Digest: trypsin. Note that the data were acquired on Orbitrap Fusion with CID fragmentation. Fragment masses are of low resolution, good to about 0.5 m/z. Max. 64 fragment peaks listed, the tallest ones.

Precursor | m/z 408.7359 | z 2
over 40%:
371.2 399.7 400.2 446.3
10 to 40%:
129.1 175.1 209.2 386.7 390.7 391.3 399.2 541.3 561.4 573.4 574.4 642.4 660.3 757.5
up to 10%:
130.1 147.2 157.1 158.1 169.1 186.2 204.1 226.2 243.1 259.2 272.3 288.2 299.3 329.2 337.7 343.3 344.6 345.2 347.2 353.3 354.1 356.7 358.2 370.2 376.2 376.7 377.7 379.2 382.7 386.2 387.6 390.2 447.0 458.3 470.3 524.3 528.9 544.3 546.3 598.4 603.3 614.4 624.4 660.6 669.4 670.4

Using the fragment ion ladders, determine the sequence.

In neutral form, the 2+ precursor at m/z 408.7359 has a mass of 815.457 Da.

y series | from C-terminus | start H2O + H+ (19.018):
y1 175.1: +156.1 = R
y3 347.2: +172.1 = a gap (could be A + T, or D + G, in either order)
y4 446.3: +99.1 = V
y5 561.4: +115.1 = D
y6 660.3: +98.9 = V
Delta (MH+ - last y): 156.2 = R

The b series goes from the N-terminus, and its starting value is a proton (1.007):
b(n) 371.2: +370.2 = a gap, not read here
b(n) 470.3: +99.1 = V
b(n) 541.3: +71.0 = A
b(n) 642.4: +101.1 = T
MH+ less water exceeds the last b ion by 156.1, corresponding to R

The matched peptide is RVDVATR, calculated mass 815.461 Da.

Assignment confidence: 0.99
Matched peaks: 175.1 -> y1, 347.2 -> y3, 446.3 -> y4, 561.4 -> y5, 660.3 -> y6, 371.2 -> b3, 470.3 -> b4, 541.3 -> b5, 642.4 -> b6, 157.1 -> y1-H2O, 158.1 -> y1-NH3, 259.2 -> y2-NH3, 329.2 -> y3-H2O, 544.3 -> y5-NH3, 353.3 -> b3-H2O, 354.1 -> b3-NH3, 524.3 -> b5-NH3, 624.4 -> b6-H2O, 129.1 -> a1, 343.3 -> a3, 614.4 -> a6, 399.7 -> prec-H2O^2+